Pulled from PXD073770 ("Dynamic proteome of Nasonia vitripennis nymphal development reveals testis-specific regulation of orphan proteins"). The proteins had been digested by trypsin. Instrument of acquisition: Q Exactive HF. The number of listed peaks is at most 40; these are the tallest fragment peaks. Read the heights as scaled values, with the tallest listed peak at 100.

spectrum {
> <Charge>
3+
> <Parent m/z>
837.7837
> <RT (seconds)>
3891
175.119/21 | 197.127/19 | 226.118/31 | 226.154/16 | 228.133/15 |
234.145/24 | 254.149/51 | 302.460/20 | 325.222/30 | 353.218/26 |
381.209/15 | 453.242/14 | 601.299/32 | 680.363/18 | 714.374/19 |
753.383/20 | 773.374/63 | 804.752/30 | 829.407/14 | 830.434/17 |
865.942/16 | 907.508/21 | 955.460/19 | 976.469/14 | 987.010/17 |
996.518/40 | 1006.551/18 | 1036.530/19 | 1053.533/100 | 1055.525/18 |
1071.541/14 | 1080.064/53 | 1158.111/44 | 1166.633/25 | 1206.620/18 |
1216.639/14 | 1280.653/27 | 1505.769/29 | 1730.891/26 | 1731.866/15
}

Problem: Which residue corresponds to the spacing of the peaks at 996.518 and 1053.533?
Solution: The separation is 57.015, consistent with glycine (G) at residue mass 57.021.

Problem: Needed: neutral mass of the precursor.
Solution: A neutral mass of 2510.329 Da follows from (m/z − 1.00728) × 3.

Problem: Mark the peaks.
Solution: 234.145 y2 +SK, 381.209 y3 +F, 601.299 y5 +GY, 714.374 y6 +L, 996.518 y9 +PNA, 1053.533 y10 +G, 1166.633 y11 +I, 1280.653 y12 +N, 1505.769 y14 +PQ, 753.383 y14(2+), 1730.891 y16 +PQ, 865.942 y16(2+), 987.010 y18(2+) +NK, 1036.530 y19(2+) +V, 1080.064 y20(2+) +S, 1158.111 y22(2+) +GV, 1206.620 y23(2+) +P, 804.752 y23(3+), 197.127 b2 +VP, 254.149 b3 +G, 353.218 b4 +V, 1006.551 b10, 1071.541 y20-17(2+), 226.154 a3, 325.222 a4, 226.118 internal PQ, 228.133 internal NI, 453.242 internal PQNI

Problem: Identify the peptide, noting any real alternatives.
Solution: VPGVSVNKPQPQNIGPNALGYFSK
Match confidence: high